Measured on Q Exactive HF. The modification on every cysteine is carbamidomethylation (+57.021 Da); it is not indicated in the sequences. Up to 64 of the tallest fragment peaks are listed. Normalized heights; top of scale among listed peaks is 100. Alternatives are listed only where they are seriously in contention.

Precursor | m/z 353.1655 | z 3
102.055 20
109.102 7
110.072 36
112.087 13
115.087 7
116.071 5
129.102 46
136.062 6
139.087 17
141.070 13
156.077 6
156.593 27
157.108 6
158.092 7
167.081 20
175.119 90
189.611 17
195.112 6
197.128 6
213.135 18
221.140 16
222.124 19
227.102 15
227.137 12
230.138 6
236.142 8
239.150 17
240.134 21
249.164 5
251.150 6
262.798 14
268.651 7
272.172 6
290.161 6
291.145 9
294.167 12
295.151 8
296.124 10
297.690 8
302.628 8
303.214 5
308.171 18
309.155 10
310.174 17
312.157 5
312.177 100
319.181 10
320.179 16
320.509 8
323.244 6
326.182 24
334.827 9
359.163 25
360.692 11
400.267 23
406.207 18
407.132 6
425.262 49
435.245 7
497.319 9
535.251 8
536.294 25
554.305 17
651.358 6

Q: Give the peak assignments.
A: [(175.119, "y1"), (312.177, "y2"), (156.593, "y2++"), (294.167, "b2"), (157.108, "y1-H2O"), (158.092, "y1-NH3"), (295.151, "y2-NH3"), (320.509, "p-H3PO4+++"), (102.055, "immonium E"), (110.072, "immonium H"), (112.087, "immonium R-NH3")]

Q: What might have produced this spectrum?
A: HRES[+79.9663]RHR 95%

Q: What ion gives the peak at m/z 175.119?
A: m/z 175.119, ion y1, the last residue (R), charge 1+.

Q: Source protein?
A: Voltage-dependent L-type calcium channel subunit beta-2 (CACNB2, Q08289), residues 602 to 608.